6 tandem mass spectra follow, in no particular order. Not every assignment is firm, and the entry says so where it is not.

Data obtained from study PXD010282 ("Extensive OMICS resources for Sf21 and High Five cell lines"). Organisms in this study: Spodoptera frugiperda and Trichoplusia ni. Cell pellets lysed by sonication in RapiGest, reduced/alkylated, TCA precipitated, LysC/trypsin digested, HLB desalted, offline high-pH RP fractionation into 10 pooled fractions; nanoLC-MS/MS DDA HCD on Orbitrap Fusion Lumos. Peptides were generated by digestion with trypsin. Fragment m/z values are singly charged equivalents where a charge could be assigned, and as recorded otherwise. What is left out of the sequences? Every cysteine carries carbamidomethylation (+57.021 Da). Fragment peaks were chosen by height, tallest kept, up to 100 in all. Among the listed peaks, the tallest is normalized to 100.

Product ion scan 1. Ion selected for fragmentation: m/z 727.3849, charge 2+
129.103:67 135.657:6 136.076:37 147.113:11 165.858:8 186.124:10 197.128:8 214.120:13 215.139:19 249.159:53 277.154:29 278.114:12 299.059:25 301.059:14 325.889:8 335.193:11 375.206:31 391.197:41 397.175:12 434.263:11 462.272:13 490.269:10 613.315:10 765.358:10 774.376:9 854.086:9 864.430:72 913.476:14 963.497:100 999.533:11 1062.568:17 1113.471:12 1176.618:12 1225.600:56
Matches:
#1 LYNVVVDTDVTSK selected as M+1 (prob. 99%)
Formula: C64H105N15O23; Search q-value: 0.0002
Ions assigned:
ion	m/z
y1	147.113
y3	335.193
y4	434.263
y7	765.358
y8	864.430
y9	963.497
y10	1062.568
y11	1176.618
b2	277.154
b3	391.197
b4	490.269
y1-18	129.103
a2	249.159
a4	462.272
NV-28 internal	186.124
NV internal	214.120
YN internal	278.114
immonium Y	136.076

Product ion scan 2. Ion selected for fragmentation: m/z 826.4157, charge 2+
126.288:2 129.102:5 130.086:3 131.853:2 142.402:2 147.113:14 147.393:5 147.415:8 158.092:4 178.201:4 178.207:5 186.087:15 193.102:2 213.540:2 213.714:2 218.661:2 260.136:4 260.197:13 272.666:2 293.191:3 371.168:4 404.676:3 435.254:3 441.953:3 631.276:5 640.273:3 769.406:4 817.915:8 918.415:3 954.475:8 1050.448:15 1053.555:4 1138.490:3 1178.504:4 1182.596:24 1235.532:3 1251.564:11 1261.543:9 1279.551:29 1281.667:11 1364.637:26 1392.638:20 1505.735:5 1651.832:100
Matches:
#1 NAGQVEVTNDGATILK with a sodium ion in place of a proton (+21.982 Da) (unlocalised) (prob. 90%)
Ions assigned:
ion	m/z
y1	147.113
y2	260.197
y10	1053.555
y11	1182.596
y12	1281.667
b2	186.087
b4	371.168
b10	1050.448
b12	1178.504
b13	1279.551
b14	1392.638
b15	1505.735
y1-18	129.102
y1-17	130.086
b13-18	1261.543
a2	158.092
a13	1251.564
a14	1364.637
precursor	1651.832

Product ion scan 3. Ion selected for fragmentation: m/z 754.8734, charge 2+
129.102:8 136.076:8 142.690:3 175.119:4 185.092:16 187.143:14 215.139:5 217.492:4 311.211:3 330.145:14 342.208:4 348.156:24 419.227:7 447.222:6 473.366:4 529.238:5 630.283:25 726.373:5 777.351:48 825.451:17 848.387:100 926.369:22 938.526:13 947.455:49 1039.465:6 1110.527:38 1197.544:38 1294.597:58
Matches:
#1 ITPSYVAFTAD(-h2o)GER (prob. 55%)
#2 ITPSYVAFTADGE(-h2o)R (prob. 25%)
#3 ITPSYVAFT(-h2o)ADGER (prob. 5%)
The fragments leave the site open.
Ions assigned, assuming the first:
ion	m/z
y1	175.119
y5	529.238
y6	630.283
y7	777.351
y8	848.387
y9	947.455
y10	1110.527
y11	1197.544
y12	1294.597
b2	215.139
a2	187.143
PS internal	185.092
PSY-18 internal	330.145
PSY internal	348.156
VAFT internal	419.227
PSYV internal	447.222
immonium Y	136.076

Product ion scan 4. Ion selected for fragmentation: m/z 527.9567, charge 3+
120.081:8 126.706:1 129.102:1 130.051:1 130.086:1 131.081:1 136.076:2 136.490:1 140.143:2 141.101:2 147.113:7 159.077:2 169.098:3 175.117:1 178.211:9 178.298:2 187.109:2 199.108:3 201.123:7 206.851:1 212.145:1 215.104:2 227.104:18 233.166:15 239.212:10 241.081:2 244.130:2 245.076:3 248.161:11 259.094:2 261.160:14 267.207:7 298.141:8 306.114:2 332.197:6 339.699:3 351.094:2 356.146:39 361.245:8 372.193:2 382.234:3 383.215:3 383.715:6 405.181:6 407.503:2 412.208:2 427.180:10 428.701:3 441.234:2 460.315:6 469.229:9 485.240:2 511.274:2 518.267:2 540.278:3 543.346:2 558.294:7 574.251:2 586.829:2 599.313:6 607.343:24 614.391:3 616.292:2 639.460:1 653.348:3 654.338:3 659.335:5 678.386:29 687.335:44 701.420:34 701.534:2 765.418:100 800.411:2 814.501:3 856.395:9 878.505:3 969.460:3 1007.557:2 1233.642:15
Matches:
#1 KFAPEEISSMVLTK selected as M+2 (prob. 90%)
Formula: C71H118N16O22S; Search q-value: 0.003
Ions assigned:
ion	m/z
y1	147.113
y2	248.161
y3	361.245
y4	460.315
y6	678.386
y6^2	339.699
y7	765.418
y7^2	383.215
y8	878.505
y9	1007.557
y11	1233.642
y1-18	129.102
y1-17	130.086
APE internal	298.141
SSM internal	306.114
PEE internal	356.146
SSMV internal	405.181
APEE internal	427.180
PEEI internal	469.229
immonium F	120.081
y7^2 13C	383.715

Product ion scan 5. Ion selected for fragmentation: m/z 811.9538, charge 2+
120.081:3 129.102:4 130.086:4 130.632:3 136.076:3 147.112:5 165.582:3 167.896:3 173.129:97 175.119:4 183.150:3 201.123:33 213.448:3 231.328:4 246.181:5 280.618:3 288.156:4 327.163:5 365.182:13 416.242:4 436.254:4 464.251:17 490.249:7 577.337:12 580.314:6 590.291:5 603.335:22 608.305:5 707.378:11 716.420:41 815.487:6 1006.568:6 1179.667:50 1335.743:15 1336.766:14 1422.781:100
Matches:
#1 TVSGVN(-nh3)GPLVILDEVK (prob. 70%)
Ions assigned:
ion	m/z
y1	147.112
y2	246.181
y4	490.249
y5	603.335
y6	716.420
y7	815.487
y11	1179.667
y13	1335.743
y14	1422.781
b2	201.123
b3	288.156
y1-18	129.102
y1-17	130.086
b4-18	327.163
a2	173.129
N(-nh3)GPL internal	365.182

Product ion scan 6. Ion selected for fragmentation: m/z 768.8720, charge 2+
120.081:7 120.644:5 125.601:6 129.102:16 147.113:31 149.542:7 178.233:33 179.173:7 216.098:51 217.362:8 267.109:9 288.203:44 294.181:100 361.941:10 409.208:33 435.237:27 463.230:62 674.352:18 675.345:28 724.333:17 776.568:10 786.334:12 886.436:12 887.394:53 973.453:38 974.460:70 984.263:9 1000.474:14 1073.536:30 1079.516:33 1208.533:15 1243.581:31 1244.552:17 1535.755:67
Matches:
#1 TNLEHEYIQN(deam)FK (prob. 99%)
Formula: C69H101N17O23; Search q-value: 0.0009
Ions assigned:
ion	m/z
y1	147.113
y2	294.181
y3	409.208
y8	1079.516
b2	216.098
b6	724.333
b7	887.394
b8	1000.474
y1-18	129.102
immonium F	120.081